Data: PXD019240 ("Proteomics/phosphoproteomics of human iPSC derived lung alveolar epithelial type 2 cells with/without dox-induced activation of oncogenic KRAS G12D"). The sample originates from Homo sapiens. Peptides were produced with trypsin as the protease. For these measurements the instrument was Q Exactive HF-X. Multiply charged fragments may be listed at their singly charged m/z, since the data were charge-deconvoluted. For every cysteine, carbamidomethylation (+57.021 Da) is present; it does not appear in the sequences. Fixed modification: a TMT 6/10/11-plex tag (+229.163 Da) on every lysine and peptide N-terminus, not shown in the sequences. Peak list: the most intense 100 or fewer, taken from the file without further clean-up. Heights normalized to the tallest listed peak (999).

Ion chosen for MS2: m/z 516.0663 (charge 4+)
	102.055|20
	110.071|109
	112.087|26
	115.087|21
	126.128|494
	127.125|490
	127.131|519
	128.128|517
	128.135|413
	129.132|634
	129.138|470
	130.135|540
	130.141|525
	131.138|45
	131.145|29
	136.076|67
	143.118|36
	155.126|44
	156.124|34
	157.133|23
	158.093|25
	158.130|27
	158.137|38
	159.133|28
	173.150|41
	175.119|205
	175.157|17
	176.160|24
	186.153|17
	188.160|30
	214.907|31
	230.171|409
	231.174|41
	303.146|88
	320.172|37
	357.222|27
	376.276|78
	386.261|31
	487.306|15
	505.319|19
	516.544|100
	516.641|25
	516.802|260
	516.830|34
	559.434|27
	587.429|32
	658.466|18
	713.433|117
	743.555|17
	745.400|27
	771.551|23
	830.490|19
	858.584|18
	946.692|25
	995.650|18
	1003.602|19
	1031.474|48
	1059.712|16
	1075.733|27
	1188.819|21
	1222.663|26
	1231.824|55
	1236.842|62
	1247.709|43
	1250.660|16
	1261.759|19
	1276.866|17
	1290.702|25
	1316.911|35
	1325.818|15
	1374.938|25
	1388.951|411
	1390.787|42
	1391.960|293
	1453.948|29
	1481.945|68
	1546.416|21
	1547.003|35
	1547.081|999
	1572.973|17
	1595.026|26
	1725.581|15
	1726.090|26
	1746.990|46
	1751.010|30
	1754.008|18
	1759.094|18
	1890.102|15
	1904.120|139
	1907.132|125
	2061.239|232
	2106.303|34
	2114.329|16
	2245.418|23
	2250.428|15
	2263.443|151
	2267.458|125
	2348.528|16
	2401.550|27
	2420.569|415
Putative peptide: KALSHKELYER
Match confidence: probable
Chemical formula: C85[13C]12H160N21[15N]3O24; Calculated monoisotopic mass: 2060.2351 Da; Mass error: +0.5 ppm; Explained intensity: 56%; Cleavages seen: 8 of 10; Protein match: Ribosomal biogenesis protein LAS1L (LAS1L, Q9Y4W2); Position in protein: 258-268; Precursor neutral mass: 2060.236 Da; Order not shown by the fragments: K6-E7, Y9-E10
Ion assignments: imm. E at 102.06, imm. H at 110.07, imm. R-NH3 at 112.09, reporter ion at 126.13, reporter ion at 127.13, reporter ion at 127.13, reporter ion at 128.13, reporter ion at 128.14, reporter ion at 129.13, reporter ion at 129.14, reporter ion at 130.14, reporter ion at 130.14, reporter ion at 131.14, reporter ion at 131.15, imm. Y at 136.08, y1-NH3 at 158.09, y1 at 175.12, cleaved tag at 230.17, cleaved tag M+1 at 231.17, a1 at 559.43, b1 at 587.43, b2 at 658.47, a3 at 743.56, b3 at 771.55, b4 at 858.58, b5 at 995.65, y8 at 1290.70, a7 at 1453.95, b7 at 1481.95, b8 at 1595.03, precursor at 2061.24